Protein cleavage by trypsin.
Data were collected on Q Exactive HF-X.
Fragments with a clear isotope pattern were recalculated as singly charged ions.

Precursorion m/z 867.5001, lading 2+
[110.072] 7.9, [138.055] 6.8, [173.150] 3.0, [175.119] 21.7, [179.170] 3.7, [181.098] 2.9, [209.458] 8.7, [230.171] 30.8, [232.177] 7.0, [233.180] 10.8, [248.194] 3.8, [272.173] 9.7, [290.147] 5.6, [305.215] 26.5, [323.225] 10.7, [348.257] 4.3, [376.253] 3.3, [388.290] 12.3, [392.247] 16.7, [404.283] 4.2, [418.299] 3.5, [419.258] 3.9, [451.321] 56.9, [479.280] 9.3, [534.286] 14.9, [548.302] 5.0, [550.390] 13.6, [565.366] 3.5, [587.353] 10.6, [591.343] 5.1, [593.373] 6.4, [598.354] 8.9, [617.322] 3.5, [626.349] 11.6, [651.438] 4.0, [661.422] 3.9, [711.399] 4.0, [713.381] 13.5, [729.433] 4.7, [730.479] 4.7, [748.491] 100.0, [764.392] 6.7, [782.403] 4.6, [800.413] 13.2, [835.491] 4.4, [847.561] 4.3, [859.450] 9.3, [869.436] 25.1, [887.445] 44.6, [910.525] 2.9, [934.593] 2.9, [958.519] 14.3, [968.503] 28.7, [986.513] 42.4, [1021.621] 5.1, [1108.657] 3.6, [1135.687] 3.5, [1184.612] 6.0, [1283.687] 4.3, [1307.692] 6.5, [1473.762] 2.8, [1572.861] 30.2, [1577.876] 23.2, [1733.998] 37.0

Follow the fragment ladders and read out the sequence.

In neutral form, the 2+ precursor at m/z 867.5001 has a mass of 1732.986 Da.

y ladder, read from the C-terminal end, beginning with water plus a proton (19.018):
y1 451.321: +432.303 = K(+304.21)
y2 550.390: +99.069 = V
y3 651.438: +101.048 = T
y4 748.491: +97.053 = P
y5 847.561: +99.070 = V
y6 934.593: +87.032 = S
y7 1021.621: +87.028 = S
y8 1108.657: +87.036 = S
Mass difference, last y ion to MH+: 625.34 = a gap, left open

The b ions, taken from the N-terminus, build up from a proton (1.007):
b1 392.247: +391.240 = S with the terminal +304.21
b2 479.280: +87.033 = S
b3 626.349: +147.069 = F
b4 713.381: +87.032 = S
b5 800.413: +87.032 = S
b6 887.445: +87.032 = S
b7 986.513: +99.068 = V
b9 1184.612: +198.099 = a gap (could be P + T, in either order)
b10 1283.687: +99.075 = V
Subtracting water and the last b ion from MH+: 432.30 = K(+304.21)

The peptide [+304.2071]-SSFSSSVPTVK[+304.2071] is the match, with a theoretical mass of 1732.986 Da.

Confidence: 0.99
Matched peaks:
748.491 y4
451.321 y1
887.445 b6
986.513 b7
1733.998 parent
968.503 b7-H2O
305.215 cleaved tag
869.436 b6-H2O
392.247 b1
958.519 a7
550.390 y2
713.381 b4
800.413 b5
626.349 b3
479.280 b2
859.450 a6
598.354 a3
1184.612 b9
1021.621 y7
730.479 y4-H2O
782.403 b5-H2O
847.561 y5
1283.687 b10
651.438 y3
1108.657 y8
934.593 y6